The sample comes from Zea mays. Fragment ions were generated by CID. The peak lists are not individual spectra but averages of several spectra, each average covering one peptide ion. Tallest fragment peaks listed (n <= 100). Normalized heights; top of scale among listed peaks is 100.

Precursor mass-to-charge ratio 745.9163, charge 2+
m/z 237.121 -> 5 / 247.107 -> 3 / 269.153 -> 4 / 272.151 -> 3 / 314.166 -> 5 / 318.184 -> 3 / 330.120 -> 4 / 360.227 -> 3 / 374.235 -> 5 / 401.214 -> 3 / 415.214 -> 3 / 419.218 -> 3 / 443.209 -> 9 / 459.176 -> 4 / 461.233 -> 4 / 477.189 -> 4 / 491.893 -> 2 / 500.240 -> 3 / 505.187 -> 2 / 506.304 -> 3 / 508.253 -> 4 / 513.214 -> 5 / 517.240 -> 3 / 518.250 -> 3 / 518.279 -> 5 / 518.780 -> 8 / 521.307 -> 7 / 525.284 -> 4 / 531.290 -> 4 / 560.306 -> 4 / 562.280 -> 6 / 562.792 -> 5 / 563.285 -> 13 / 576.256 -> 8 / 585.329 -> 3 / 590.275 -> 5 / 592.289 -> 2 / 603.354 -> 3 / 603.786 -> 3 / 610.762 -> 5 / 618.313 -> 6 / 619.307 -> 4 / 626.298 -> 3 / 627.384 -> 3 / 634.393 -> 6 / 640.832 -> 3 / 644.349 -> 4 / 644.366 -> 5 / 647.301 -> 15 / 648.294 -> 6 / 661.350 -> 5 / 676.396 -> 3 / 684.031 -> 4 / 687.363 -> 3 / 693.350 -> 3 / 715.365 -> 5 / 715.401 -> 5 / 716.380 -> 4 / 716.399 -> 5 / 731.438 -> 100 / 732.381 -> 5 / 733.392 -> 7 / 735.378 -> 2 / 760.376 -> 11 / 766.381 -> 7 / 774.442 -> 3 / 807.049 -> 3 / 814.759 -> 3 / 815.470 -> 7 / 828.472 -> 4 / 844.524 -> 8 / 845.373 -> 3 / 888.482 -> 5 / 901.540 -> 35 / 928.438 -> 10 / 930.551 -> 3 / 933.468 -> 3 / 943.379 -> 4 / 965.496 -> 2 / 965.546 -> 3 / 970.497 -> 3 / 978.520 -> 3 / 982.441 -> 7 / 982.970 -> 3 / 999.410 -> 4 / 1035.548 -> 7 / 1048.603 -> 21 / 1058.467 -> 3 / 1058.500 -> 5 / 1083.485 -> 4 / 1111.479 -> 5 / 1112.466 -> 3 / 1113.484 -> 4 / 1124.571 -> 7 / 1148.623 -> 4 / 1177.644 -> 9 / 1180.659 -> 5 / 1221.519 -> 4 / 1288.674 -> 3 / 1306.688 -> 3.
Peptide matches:
* IAEEFGIPLFVQK, 99%
Elemental formula: C72H111N15O19
Monoisotopic mass: 1489.8181 Da
Bond coverage: 9 of 12
Annotated peaks: 374.235 (y3), 521.307 (y4), 634.393 (y5), 731.438 (y6), 844.524 (y7), 901.540 (y8), 1048.603 (y9), 1177.644 (y10), 1306.688 (y11), 314.166 (b3), 443.209 (b4), 590.275 (b5), 647.301 (b6), 760.376 (b7), 970.497 (b9), 1288.674 (y11-H2O), 415.214 (a4), 562.280 (a5), 619.307 (a6), 732.381 (a7), 330.120 (int. AEE), 360.227 (int. LFV), 477.189 (int. AEEF), 585.329 (int. PLFVQ), 648.294 (b6 isotope)